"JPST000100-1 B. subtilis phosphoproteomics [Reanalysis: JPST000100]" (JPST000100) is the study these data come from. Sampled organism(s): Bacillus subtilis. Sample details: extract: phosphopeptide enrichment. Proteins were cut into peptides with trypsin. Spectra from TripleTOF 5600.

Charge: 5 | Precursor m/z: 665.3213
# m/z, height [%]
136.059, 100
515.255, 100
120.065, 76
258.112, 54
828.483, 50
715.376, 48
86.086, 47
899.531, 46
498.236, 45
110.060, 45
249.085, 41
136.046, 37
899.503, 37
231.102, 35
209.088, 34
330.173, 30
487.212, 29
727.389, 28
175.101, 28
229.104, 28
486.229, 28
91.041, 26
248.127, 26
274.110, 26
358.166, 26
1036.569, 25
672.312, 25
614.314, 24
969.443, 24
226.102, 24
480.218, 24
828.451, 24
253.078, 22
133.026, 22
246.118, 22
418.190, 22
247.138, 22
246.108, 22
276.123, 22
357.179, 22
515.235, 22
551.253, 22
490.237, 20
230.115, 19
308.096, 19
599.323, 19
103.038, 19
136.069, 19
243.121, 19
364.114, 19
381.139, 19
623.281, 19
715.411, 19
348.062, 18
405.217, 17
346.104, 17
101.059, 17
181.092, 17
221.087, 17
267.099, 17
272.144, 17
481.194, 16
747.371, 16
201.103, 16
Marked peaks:
- y4, 515.255
- y5, 614.314
- y6, 715.376
- y7, 828.451
- y8, 899.503
- y9, 1036.569
- y4-NH3, 498.236
- b4-H2O, 486.229
- b4-NH3, 487.212
- b5-H2O, 599.323
- b6-H2O, 727.389
- b8-H2O²⁺, 490.237
- b11-H2O²⁺, 672.312
- int. VDQH, 480.218
Rank 1: QFVELQHDYNSYFC(+57.02)IVDQHAITVPQDR, 60%; else something else, 40%
Observed mass: 3321.570 Da